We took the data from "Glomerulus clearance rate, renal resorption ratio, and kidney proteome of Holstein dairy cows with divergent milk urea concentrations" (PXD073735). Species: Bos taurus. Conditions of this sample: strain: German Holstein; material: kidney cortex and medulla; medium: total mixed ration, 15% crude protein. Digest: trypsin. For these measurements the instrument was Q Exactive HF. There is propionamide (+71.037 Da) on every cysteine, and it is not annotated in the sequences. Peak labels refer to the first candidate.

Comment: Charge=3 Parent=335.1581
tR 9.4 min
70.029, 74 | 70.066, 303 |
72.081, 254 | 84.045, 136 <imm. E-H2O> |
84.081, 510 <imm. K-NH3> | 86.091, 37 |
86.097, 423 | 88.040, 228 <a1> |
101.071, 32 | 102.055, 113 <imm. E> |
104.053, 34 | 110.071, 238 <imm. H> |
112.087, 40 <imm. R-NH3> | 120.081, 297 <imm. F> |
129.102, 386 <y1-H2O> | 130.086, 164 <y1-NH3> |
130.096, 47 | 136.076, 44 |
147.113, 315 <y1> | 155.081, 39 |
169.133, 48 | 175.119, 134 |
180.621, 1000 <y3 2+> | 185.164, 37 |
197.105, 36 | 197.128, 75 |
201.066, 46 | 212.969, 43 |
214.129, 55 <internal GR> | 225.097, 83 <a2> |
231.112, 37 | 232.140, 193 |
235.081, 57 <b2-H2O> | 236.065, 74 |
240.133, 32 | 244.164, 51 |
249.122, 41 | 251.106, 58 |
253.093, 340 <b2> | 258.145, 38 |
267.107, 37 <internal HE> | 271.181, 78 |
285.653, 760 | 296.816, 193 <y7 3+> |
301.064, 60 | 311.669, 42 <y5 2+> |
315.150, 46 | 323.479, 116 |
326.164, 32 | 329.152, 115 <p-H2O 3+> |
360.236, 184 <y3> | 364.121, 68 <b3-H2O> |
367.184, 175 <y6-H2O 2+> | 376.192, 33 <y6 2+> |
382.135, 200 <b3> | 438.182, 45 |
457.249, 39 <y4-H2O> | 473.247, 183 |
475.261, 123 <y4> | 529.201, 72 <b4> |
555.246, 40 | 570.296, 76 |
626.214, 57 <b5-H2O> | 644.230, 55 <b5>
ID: DHEFDGRK (98%)
Chemical formula: C42H62N14O15
Error: +0.6 ppm
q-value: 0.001
From protein: long-chain-fatty-acid--CoA ligase (SLC27A2, F1MQP2)
Protein's organism: Bos taurus
Order not fixed by the main ion series: G6-R7